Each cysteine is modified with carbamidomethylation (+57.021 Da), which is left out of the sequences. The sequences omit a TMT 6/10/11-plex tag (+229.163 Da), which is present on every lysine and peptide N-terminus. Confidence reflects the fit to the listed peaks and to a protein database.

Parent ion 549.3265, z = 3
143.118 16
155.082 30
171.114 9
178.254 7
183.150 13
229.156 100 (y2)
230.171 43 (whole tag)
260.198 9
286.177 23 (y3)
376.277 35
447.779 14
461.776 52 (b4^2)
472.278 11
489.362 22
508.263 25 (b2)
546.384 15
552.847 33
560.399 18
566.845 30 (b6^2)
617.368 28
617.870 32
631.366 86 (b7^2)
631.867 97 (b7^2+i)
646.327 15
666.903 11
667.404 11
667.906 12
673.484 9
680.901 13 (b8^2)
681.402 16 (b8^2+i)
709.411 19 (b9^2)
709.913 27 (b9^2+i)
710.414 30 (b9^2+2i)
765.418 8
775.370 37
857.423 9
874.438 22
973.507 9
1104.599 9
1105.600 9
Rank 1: YDGKPIEVGPL (confidence 0.99)
Modifications: only the fixed ones; Explained intensity: 55%; Organism: Desulfitobacterium hafniense; Precursor neutral mass: 1644.958 Da; Termini: one end was not made by the enzyme; Order taken from the database: Y1-D2, G3-K4, P5-I6, P10-L11

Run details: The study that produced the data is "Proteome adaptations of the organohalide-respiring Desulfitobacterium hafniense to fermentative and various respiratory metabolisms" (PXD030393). The material is from Desulfitobacterium hafniense DCB-2. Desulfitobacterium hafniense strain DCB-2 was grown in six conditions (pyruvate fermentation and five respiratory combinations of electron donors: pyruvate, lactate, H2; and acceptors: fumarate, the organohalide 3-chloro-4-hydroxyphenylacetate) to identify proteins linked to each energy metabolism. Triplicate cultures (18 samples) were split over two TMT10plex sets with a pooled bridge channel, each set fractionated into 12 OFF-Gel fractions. Conditions of this sample: strain: DCB-2; material: cells; extract: OFF-Gel peptide fraction; fraction: 01. Protein cleavage by trypsin. How were the spectra acquired? On Orbitrap Fusion Lumos, using HCD.